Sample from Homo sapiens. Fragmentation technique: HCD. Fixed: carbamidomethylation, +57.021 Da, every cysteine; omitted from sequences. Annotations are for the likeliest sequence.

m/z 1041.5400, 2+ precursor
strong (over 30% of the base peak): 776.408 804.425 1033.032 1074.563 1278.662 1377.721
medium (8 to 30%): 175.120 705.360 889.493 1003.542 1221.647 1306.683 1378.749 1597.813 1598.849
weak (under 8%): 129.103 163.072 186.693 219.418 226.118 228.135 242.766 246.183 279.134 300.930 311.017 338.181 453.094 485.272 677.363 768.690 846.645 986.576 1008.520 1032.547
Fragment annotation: 175.120 (y1), 226.118 (b2-17), 228.135 (int(NL)), 338.181 (y2), 485.272 (b4), 677.363 (a6), 705.360 (b6), 776.408 (y6), 804.425 (b7), 889.493 (y7), 1003.542 (y8), 1008.520 (b9), 1032.547 (parent-18^2), 1033.032 (parent-17^2), 1074.563 (y9), 1221.647 (y10), 1278.662 (y11), 1306.683 (b12), 1377.721 (y12), 1597.813 (y14)
Best candidate: KNLEGYVGFANLPNQVYR (99%)
Modifications: none
Formula: C95H144N26O27
Monoisotopic mass: 2081.0694 Da
Precursor mass error: -1.9 ppm
Intensity explained: 85%
Bond coverage: 10 of 17
Protein match: Septin-7 (SEPTIN7, Q16181)
Residues: 25-42
Species: Homo sapiens
Neutral mass: 2081.065 Da